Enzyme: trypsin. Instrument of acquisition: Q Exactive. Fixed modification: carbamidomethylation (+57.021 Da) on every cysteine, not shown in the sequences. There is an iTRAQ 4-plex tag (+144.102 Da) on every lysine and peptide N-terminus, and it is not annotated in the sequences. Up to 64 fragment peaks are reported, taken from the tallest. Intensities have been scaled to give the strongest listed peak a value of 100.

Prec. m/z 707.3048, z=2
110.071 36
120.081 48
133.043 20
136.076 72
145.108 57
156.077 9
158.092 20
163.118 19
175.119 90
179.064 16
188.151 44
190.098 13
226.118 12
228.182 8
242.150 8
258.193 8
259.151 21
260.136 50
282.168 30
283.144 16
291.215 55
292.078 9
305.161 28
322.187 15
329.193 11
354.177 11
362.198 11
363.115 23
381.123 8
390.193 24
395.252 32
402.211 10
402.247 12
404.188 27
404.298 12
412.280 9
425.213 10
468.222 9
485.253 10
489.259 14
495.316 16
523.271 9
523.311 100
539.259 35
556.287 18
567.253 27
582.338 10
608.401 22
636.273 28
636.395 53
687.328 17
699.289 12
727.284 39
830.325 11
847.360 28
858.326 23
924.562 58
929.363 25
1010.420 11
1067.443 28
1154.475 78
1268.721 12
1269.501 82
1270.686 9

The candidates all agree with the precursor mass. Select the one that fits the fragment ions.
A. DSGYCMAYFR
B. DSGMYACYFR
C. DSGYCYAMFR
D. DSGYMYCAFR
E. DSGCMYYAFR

The answer is A.

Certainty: 99%
Ion assignments:
175.119 → y1+
1154.475 → y9+
136.076 → imm. Y
145.108 → tag ion
260.136 → b1+
120.081 → imm. F
727.284 → b5+
539.259 → y4-NH3+
305.161 → y2-NH3+
847.360 → y6+
1067.443 → y8+
404.188 → b3+
567.253 → b4+
929.363 → b7+
858.326 → b6+
363.115 → internal CMA
158.092 → y1-NH3+
133.043 → imm. C(cam)
556.287 → y4+
687.328 → y5+
322.187 → y2+
699.289 → a5+
1010.420 → y7+
830.325 → y6-NH3+
485.253 → y3+
468.222 → y3-NH3+
292.078 → internal CM
381.123 → internal GYC